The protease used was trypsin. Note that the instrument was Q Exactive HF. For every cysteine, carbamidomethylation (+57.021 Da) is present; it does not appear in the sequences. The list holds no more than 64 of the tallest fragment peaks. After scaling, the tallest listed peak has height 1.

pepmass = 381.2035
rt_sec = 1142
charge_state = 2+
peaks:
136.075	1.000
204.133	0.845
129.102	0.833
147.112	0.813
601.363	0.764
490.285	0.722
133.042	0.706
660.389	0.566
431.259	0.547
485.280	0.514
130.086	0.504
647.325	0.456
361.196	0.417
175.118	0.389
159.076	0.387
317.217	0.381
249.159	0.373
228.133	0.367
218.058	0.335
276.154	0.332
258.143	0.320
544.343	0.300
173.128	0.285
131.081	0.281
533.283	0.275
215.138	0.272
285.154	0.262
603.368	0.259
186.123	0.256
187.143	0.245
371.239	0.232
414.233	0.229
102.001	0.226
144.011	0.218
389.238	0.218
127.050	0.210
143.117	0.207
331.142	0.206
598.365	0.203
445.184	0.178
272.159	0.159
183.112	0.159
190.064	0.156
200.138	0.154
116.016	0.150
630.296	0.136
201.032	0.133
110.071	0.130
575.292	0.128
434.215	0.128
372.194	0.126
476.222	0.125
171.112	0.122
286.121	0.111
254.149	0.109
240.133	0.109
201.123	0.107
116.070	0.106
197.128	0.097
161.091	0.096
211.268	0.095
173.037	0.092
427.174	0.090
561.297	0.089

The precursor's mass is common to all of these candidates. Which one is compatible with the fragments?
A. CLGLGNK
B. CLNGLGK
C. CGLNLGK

Which one? C, CGLNLGK. Matched b and y ions stand at 4 for A, 5 for B and 9 for C.

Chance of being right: 99%
Ions assigned: 129.102 is y1-H2O, 130.086 is y1-NH3, 133.042 is a1, 147.112 is y1, 186.123 is y2-H2O, 190.064 is a2, 204.133 is y2, 218.058 is b2, 285.154 is int GLN, 317.217 is y3, 331.142 is b3, 372.194 is precursor-H2O^2, 414.233 is y4-NH3, 427.174 is b4-H2O, 431.259 is y4, 445.184 is b4, 544.343 is y5, 601.363 is y6